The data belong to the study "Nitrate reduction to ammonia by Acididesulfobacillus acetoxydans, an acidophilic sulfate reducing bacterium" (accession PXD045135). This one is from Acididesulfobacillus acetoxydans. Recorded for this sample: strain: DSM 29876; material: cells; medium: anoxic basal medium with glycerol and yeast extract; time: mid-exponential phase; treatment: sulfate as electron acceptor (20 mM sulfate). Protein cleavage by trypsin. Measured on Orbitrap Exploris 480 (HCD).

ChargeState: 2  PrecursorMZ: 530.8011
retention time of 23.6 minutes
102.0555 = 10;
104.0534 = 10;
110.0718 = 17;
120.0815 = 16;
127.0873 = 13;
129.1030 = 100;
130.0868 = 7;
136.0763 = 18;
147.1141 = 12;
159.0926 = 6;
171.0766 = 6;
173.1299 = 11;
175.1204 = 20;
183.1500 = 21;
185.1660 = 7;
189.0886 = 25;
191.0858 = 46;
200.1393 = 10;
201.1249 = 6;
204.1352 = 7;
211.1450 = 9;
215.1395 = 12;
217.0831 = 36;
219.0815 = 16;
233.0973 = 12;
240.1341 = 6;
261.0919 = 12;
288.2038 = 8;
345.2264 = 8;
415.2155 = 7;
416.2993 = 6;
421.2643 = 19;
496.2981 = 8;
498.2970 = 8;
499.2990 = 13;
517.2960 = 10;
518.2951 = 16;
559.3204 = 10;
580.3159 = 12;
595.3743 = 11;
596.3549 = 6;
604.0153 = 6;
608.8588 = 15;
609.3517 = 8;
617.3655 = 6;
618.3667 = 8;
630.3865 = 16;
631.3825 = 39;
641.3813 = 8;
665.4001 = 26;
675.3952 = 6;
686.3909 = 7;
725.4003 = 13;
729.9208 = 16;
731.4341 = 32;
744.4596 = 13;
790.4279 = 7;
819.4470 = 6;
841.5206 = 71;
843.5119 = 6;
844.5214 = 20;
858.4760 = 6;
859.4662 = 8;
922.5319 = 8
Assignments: 147.1141 y_1, 204.1352 y_2, 517.2960 y_5, 630.3865 y_6, 731.4341 y_7, 844.5214 y_8, 217.0831 b_2, 129.1030 y_1-H2O, 130.0868 y_1-NH3, 189.0886 a_2, 102.0555 E immonium
Assignment: SELTLEAIGK - almost certain, 99%
Modified residues: none
Molecular formula: C46H81N11O17
Theoretical neutral mass: 1059.5812 Da
Mass error: +6.1 ppm
Explained intensity: 29%
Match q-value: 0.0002
Neutral mass: 1059.588 Da
Order not fixed by the main ion series: S1-E2, E6-I8